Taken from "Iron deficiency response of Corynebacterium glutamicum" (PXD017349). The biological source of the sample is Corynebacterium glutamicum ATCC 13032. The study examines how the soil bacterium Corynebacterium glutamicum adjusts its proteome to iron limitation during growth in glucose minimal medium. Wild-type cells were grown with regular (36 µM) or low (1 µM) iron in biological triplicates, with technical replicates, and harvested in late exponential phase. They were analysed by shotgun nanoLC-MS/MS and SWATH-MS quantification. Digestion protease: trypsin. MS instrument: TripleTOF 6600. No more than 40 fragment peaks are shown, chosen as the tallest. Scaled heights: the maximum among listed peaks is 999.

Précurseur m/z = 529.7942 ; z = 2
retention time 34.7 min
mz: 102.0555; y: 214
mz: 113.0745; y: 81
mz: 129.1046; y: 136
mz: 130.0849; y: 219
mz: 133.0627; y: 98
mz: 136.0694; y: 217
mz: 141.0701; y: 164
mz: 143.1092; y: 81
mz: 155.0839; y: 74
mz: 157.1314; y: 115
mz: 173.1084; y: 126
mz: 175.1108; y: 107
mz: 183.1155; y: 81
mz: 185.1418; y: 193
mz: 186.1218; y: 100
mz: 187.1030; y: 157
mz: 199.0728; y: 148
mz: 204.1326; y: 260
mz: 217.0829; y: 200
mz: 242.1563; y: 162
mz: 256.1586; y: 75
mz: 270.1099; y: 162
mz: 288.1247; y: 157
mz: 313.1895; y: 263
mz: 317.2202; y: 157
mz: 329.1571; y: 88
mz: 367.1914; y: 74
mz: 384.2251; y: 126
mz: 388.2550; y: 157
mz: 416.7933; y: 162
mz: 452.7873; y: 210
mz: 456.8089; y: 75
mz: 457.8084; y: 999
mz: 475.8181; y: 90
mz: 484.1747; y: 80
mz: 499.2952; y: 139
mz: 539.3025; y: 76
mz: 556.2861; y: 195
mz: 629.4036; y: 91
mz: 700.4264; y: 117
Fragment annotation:
- 204.1326: y2+
- 317.2202: y3+
- 388.2550: y4+
- 629.4036: y6+
- 700.4264: y7+
- 288.1247: b3+
- 130.0849: y1-NH3+
- 499.2952: y5-NH3+
- 270.1099: b3-H2O+
- 313.1895: int(ALQ)
- 384.2251: int(AALQ)
- 102.0555: E immonium
Top hit: ASEAALQALGK - almost certain
Modified residues: none
Elemental formula: C45H79N13O16
Theoretical neutral mass: 1057.5768 Da
Cleavages seen: 6 of 10
Protein match: Transketolase (Cgl1574, Q8NQ65)
Position in protein: 359-369
Species: Corynebacterium glutamicum
Residues the ladder does not order: A1-E3, L6-Q7, G10-K11